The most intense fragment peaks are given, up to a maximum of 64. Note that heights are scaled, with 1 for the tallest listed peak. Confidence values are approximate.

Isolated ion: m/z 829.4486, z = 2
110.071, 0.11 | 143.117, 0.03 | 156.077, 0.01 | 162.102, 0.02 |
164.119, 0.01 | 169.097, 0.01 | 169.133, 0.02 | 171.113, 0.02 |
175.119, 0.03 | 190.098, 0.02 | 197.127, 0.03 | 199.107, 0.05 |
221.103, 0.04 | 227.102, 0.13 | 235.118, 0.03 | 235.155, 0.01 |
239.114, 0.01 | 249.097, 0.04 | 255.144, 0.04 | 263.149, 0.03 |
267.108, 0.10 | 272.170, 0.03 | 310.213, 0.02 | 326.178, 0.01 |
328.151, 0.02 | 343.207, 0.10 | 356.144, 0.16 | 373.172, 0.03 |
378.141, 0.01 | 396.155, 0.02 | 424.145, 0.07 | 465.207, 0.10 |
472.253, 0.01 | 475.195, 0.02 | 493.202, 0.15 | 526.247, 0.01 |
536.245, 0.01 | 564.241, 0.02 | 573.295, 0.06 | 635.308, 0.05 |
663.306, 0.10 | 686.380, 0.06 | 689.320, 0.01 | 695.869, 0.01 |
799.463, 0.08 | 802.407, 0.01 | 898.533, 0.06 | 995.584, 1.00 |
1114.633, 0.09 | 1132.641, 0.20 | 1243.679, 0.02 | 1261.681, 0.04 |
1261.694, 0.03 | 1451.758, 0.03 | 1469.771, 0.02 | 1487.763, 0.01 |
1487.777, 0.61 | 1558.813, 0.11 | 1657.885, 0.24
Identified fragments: 175.119 = y1, 272.170 = y2, 343.207 = y3, 472.253 = y4, 573.295 = y5, 686.380 = y6, 799.463 = y7, 898.533 = y8, 995.584 = y9, 1132.641 = y10, 1261.694 = y11, 695.869 = y12^2, 1487.777 = y13, 1558.813 = y14, 171.113 = b2, 526.247 = b5, 663.306 = b6, 255.144 = y2-NH3, 326.178 = y3-NH3, 1114.633 = y10-H2O, 1243.679 = y11-H2O, 1469.771 = y13-H2O, 143.117 = a2, 635.308 = a6, 1657.885 = p, 169.097 = internal-AP, 169.133 = internal-PV-CO, 197.127 = internal-PV, 199.107 = internal-PE-CO, 227.102 = internal-PE, 235.118 = internal-HP, 239.114 = internal-EH-CO, 249.097 = internal-EH-H2O, 267.108 = internal-EH, 310.213 = internal-PVL, 356.144 = internal-PEE, 493.202 = internal-PEEH, 689.320 = internal-PEEHPV, 110.071 = imm. H
Best match: VAPEEHPVLLTEAPR [secure, 99%]
Molecular formula: C74H120N20O23
Theoretical neutral mass: 1656.8835 Da
Precursor neutral mass: 1656.883 Da

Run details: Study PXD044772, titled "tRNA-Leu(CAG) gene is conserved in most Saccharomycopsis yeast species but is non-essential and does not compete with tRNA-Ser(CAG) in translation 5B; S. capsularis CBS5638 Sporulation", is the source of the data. Species of origin: Saccharomycopsis capsularis. Experimental condition: strain: CBS5638; material: cells; treatment: sporulation; time: 24 days; medium: YM agar. The proteins underwent trypsin digestion. The mass spectrometer was Q Exactive. Multiply charged fragments may be listed at their singly charged m/z, since the data were charge-deconvoluted.